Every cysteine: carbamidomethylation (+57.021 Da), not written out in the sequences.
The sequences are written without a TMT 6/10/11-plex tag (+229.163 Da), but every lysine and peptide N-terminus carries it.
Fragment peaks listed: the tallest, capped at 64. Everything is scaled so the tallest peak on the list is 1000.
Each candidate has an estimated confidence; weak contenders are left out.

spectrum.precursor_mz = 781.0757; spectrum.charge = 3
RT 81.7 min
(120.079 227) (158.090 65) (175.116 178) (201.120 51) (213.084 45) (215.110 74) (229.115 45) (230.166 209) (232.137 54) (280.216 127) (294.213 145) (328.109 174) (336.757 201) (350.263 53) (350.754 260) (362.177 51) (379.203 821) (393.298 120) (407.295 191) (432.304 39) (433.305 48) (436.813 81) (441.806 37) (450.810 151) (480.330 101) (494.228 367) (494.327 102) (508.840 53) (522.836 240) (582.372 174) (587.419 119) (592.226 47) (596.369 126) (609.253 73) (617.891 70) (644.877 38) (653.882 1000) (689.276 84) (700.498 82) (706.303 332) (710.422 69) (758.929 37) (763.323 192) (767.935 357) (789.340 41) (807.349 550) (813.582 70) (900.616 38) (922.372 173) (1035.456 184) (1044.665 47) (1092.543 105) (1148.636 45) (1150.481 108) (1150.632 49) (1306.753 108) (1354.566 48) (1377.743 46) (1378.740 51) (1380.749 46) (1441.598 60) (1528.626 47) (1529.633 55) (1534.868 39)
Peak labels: {"y1": 175.116, "y2": 232.137, "y3": 379.203, "y4": 494.228, "y5": 609.253, "y6": 706.303, "y7": 807.349, "y8": 922.372, "y9": 1035.456, "y10": 1150.481, "y12": 1354.566, "y13": 1441.598, "y14": 1528.626, "b1": 587.419, "b1²⁺": 294.213, "b2": 700.498, "b2²⁺": 350.754, "b3": 813.582, "b3²⁺": 407.295, "b4": 900.616, "b4²⁺": 450.810, "b5²⁺": 494.327, "b6": 1044.665, "b6²⁺": 522.836, "b7²⁺": 596.369, "b8": 1306.753, "b8²⁺": 653.882, "b9²⁺": 710.422, "b10": 1534.868, "b10²⁺": 767.935, "y1-NH3": 158.090, "y2-NH3": 215.110, "y3-NH3": 362.177, "y5-NH3": 592.226, "y6-NH3": 689.276, "y7-H2O": 789.340, "b4-H2O²⁺": 441.806, "b8-H2O²⁺": 644.877, "b10-H2O²⁺": 758.929, "int(LS)": 201.120, "int(PD)": 213.084, "int(DI)": 229.115, "int(PDD)": 328.109, "immonium F": 120.079, "cleaved tag": 230.166, "y14 iso1": 1529.633}
Best candidate: KLLSSGFDIDTPDDFGR 99%
Mods: only the fixed ones
Formula: C99[13C]8H167N23[15N]2O33
Monoisotopic mass: 2340.2367 Da
Precursor error: -13.4 ppm
Share of listed intensity explained: 82%
Backbone bonds with an ion: 16 of 16
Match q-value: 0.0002
Order not shown by the fragments: none

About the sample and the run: Sampled organism(s): Mus musculus. Sample details: run type: fraction series; material: striatum; mixed conditions: vehicle + L-dopa and sitagliptin + L-dopa; fraction: fraction 09. The digesting enzyme was trypsin. Instrument = Orbitrap Exploris 240; fragmentation = HCD.